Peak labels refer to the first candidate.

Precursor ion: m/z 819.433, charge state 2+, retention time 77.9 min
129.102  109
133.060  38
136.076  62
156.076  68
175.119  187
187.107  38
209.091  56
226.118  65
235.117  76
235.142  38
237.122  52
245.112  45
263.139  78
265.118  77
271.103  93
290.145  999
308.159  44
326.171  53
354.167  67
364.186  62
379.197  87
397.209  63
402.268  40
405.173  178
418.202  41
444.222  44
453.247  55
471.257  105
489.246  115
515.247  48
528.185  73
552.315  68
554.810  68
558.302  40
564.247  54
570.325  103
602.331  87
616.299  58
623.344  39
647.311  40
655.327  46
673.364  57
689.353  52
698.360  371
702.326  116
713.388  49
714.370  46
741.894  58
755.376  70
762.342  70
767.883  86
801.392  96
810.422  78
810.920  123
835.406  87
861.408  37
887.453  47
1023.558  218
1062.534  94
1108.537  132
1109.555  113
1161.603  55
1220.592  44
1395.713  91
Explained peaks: {"y1": 156.076, "b2-NH3": 226.118, "y2": 271.103, "y8²⁺": 418.202, "y5": 564.247, "y13-H2O²⁺": 689.353, "y13²⁺": 698.360, "b14²⁺": 741.894, "precursor-H2O²⁺": 810.422, "precursor-NH3²⁺": 810.920, "y8": 835.406, "y10": 1062.534, "y11": 1161.603, "y13": 1395.713}
Top hit: NKPHVNIGTIGHVDH (prob. 0.90)
PTMs: none | Molecular formula: C71H112N24O21 | Theoretical neutral mass: 1636.8434 Da | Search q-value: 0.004 | Precursor neutral mass: 1636.851 Da | Order not shown by the fragments: N1-K2, P3-H4, N6-I7, G8-I10, G11-V13

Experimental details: Experimental condition: organism: Synechococcus; treatment: cyanophage infection. Digestion was done with trypsin. Acquisition: HCD on Q Exactive.